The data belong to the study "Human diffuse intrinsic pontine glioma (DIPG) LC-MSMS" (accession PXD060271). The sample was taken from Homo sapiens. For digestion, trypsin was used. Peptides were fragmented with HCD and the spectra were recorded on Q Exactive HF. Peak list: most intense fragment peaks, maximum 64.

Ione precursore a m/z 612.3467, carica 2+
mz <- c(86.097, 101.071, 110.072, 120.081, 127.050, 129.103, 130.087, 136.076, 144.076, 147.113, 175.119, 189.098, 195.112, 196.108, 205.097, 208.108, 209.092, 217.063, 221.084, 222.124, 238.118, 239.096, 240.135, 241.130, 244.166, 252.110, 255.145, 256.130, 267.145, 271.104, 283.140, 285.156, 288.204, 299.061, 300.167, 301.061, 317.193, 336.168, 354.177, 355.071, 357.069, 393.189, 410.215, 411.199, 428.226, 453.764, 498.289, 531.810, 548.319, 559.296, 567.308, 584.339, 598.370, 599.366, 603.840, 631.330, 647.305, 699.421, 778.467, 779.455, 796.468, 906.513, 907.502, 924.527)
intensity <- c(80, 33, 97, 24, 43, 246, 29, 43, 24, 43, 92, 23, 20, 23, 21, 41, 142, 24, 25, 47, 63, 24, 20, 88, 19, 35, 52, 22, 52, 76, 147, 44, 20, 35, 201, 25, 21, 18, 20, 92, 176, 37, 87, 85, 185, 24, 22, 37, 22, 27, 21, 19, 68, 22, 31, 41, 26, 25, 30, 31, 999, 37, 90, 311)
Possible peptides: {"(cam)-NKQPTPVNIR": "toss-up", "NK(cam)QPTPVNIR": "long shot"}
Measured neutral mass: 1222.679 Da
Fragment matches (best match): y1 +R 175.119 | y2 +I 288.204 | y5 +PVN 598.370 | y6 +T 699.421 | y7 +P 796.468 | y8 +Q 924.527 | b2 +(cam)-NK 300.167 | b3 +Q 428.226 | y8-H2O 906.513 | y8-NH3 907.502 | y8-H2O 2+ 453.764 | b2-NH3 283.140 | b3-H2O 410.215 | b3-NH3 411.199 | a1 144.076 | p-NH3 2+ 603.840 | Imm-L/I 86.097 | Imm-Q 101.071